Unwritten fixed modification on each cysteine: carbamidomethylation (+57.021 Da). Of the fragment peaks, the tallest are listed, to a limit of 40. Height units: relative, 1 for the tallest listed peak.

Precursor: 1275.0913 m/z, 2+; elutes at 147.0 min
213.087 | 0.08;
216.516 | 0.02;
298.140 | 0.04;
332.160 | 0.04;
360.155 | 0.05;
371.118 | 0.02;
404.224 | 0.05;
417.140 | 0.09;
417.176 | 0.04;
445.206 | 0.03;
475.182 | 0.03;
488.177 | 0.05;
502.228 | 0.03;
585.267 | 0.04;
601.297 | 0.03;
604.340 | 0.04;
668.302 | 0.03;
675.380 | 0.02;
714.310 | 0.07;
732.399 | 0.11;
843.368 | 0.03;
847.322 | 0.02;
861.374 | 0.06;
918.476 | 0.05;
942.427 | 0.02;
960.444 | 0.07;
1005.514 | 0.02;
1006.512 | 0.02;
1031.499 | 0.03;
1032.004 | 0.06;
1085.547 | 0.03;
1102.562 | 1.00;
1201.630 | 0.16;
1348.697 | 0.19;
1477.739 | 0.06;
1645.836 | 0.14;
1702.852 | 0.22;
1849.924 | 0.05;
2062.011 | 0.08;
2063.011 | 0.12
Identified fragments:
404.224  y4
604.340  y6 +TV
675.380  y7 +A
732.399  y8 +G
918.476  y9 +W
1005.514  y10 +S
1102.562  y11 +P
1201.630  y12 +V
1348.697  y13 +F
1477.739  y14 +E
1645.836  y16 +PA
1702.852  y17 +G
1849.924  y18 +F
2062.011  y20 +PD
1031.499  y20(2+)
417.140  b3 +DDW
488.177  b4 +A
847.322  b7 +PDF
213.087  internal PD
298.140  internal PAE
360.155  internal PDF
417.176  internal PDFG
445.206  internal PAEF
585.267  internal PDFGPA
1006.512  y10 iso1
1032.004  y20(2+) iso1
2063.011  y20 iso1
Plausible peptides:
1. DDWAPDFGPAEFVPSWGATVTGAR	firm, 99%
Chemical formula: C117H161N29O36
Calculated mass: 2548.1659 Da
Precursor mass error: +0.8 ppm
Cleavages seen: 15 of 23
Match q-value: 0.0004
Protein match: Formimidoyltransferase-cyclodeaminase (FTCD, A0A671YZ77)
Residues: 156-179
Measured neutral mass: 2548.168 Da
Order taken from the database: D1-W3, P5-D6, P9-A10, T19-V20, T21-R24

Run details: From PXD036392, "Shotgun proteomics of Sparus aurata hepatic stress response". The material is from Sparus aurata. Enzyme: trypsin. Instrument of acquisition: Q Exactive.